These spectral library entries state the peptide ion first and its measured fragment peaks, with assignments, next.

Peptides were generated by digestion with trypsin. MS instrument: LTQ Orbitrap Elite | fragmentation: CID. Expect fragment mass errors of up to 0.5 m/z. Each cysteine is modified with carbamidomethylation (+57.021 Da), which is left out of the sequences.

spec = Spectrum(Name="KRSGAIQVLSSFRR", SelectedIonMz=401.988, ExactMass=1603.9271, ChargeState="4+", mz_array=[187.08,215.18,228.14,242.14,284.77,289.02,293.32,294.45,298.71,307.28,308.09,315.85,325.71,326.79,331.60,348.60,349.37,353.48,357.48,362.78,363.79,365.33,369.33,371.36,383.39,384.33,385.22,393.52,394.15,394.78,412.14,412.86,421.04,432.95,433.86,474.32,475.53,477.67,479.90,480.95,483.30,484.37,485.46,488.35,489.40,493.03,496.94,497.85,498.93,500.38,501.46,530.08,537.49,544.30,545.12,547.41,553.53,588.37,589.39,596.37,597.36,611.41,613.47,724.55], intensity_array=[2,3,2,3,11,1,21,2,8,15,2,2,14,15,3,5,3,2,2,41,3,5,6,7,40,6,2,24,4,2,3,2,4,100,12,1,1,3,8,5,22,4,2,30,5,5,100,14,2,4,1,2,2,3,2,3,3,5,2,9,3,2,4,2], ann=["","","","","","","","","","b6 2+","","","","y5 2+","","","","","","","","","","","y6 2+","","","","","","","","","y7 2+","","","","","","","b5-NH3","b5-NH3 isotope","","","","","y8 2+","","","b5","b5 isotope","","","","","","y9 2+","","","b6-NH3","b6-NH3 isotope","","b6",""])
Match confidence: 0.99

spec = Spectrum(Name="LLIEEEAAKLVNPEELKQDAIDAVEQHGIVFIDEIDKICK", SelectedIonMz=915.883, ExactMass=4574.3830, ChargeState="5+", mz_array=[644.35,663.27,705.69,757.51,775.66,776.53,791.72,814.25,842.80,844.09,845.56,867.42,870.77,871.52,881.03,899.34,900.19,958.60,963.32,966.77,972.78,973.63,983.65,984.68,995.66,1009.82,1020.48,1021.68,1022.67,1023.58,1028.05,1055.60,1057.62,1060.21,1061.11,1083.82,1084.77,1085.38,1086.15,1088.67,1096.67,1097.68,1098.71,1099.79,1110.75,1115.31,1116.82,1117.79,1118.77,1123.29,1124.17,1148.76,1193.92,1209.67,1210.66,1224.74,1225.67,1231.90,1232.77,1267.61,1268.41,1323.76,1324.69,1343.67], intensity_array=[10,8,12,14,12,9,7,16,13,19,13,7,40,25,8,8,11,9,8,8,17,9,20,11,22,8,8,10,12,9,31,8,14,52,10,11,11,22,10,100,10,15,7,13,7,20,15,11,7,17,8,7,8,13,10,11,12,14,8,9,7,8,8,9], ann=["","y5","","","","","","","","","","","","","","","","","","y25 3+","","","","","","y26 3+ or b27 3+","y8","","","","","","","","","","","","","","","","","","b10","","","","","","","","","b11","b11 isotope","","","b22 2+","","b34 3+ or b23 2+","","b12","b12 isotope",""])
Match confidence: 0.99